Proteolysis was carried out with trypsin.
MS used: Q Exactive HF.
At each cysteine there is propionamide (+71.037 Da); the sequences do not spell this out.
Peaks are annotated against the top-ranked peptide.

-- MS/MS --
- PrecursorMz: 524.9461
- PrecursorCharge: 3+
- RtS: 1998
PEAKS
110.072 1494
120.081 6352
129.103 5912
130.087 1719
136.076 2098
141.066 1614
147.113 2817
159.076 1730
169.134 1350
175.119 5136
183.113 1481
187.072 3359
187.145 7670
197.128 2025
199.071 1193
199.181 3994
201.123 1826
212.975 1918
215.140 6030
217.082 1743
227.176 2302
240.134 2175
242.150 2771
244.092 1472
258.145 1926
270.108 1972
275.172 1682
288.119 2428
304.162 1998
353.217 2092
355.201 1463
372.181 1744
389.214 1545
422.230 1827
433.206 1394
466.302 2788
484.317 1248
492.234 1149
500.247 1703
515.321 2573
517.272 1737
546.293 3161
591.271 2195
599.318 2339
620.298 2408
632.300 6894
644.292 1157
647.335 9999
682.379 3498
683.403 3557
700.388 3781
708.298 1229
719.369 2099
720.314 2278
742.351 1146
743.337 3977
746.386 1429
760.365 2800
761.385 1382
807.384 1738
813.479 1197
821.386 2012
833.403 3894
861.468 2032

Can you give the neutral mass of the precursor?
1571.816 Da, the result of (m/z minus 1.00728) times 3.

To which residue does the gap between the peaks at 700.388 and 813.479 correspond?
Subtraction gives 113.091, which matches the residue mass of leucine or isoleucine (L/I) (113.084).

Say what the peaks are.
147.113 y1 +K; 275.172 y2 +Q; 389.214 y3 +N; 517.272 y4 +Q; 632.300 y5 +D; 760.365 y6 +Q; 258.145 b2 +EK; 484.317 b4 +LI; 700.388 b6 +TD; 813.479 b7 +L; 129.103 y1-18; 130.087 y1-17; 500.247 y4-17; 742.351 y6-18; 743.337 y6-17; 240.134 b2-18; 353.217 b3-18; 466.302 b4-18; 682.379 b6-18

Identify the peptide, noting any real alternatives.
EKLITDLQDQNQK - almost certain, 99%
Probable second peptide in the scan: ADTLTLEER/2 at m/z 524.27, with 175.119 y1; 187.072 b2; 288.119 b3; 304.162 y2; 433.206 y3; 647.335 y5; 861.468 y7